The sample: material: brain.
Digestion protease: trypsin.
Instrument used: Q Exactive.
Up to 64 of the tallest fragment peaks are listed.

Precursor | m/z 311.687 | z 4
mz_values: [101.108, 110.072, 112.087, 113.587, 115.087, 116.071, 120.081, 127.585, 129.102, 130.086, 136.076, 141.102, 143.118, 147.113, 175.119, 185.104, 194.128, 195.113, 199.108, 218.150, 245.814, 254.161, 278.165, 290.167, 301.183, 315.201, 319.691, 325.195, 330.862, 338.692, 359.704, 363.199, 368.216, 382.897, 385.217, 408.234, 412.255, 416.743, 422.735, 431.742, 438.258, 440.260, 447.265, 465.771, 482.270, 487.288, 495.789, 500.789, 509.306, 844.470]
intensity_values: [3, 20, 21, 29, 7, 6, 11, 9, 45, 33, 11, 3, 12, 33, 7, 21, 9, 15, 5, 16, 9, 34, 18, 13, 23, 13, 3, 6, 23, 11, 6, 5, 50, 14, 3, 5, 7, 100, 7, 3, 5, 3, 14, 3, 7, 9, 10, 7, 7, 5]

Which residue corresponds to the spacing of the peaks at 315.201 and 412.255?
Spacing 97.054 -> proline (P), residue mass 97.053.

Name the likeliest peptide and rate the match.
{"PRPEVRPPPAK": "99%"}

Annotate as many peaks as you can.
101.108 = imm K | 112.087 = imm R-NH3 | 127.585 = b2++ | 129.102 = y1-H2O | 130.086 = y1-NH3 | 147.113 = y1 | 195.113 = int PP | 218.150 = y2 | 245.814 = b6+++ | 254.161 = b2 | 278.165 = b7+++ | 290.167 = b5++ | 315.201 = y3 | 330.862 = y9+++ | 359.704 = b6-NH3++ | 368.216 = b6++ | 382.897 = y10+++ | 385.217 = int EVR | 408.234 = b7-NH3++ | 412.255 = y4 | 416.743 = b7++ | 438.258 = y8-H2O++ | 447.265 = y8++ | 482.270 = int RPEV | 495.789 = y9++ | 509.306 = y5

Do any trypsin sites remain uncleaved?
No site was missed.

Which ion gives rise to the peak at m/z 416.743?
The ion b7++ accounts for m/z 416.743: the first 7 residues (PRPEVRP), charge 2+.